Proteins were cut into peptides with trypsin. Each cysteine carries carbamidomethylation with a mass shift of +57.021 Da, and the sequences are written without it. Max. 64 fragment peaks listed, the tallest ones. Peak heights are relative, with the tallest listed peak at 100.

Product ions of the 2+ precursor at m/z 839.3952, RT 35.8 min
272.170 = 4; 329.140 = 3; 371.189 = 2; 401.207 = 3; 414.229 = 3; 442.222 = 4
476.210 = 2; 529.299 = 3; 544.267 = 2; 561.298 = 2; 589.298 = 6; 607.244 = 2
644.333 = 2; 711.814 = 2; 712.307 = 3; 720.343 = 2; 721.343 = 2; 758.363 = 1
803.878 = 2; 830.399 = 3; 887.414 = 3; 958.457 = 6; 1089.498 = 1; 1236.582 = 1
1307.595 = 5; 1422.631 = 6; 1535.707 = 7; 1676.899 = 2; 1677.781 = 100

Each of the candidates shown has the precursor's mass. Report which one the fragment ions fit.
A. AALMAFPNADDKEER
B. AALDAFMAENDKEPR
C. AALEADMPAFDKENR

AALDAFMAENDKEPR, candidate B.

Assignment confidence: confident, 99%
Interpreted peaks: y(2) at 272.170, y(3) at 401.207, y(4) at 529.299, y(5) at 644.333, y(6) at 758.363, y(7) at 887.414, y(8) at 958.457, y(9) at 1089.498, y(10) at 1236.582, y(11) at 1307.595, y(12) at 1422.631, y(12)++ at 711.814, y(13) at 1535.707, y(14)++ at 803.878, b(4) at 371.189, b(5) at 442.222, b(6) at 589.298, b(7) at 720.343, a(5) at 414.229, a(6) at 561.298, precursor-H2O++ at 830.399, precursor at 1677.781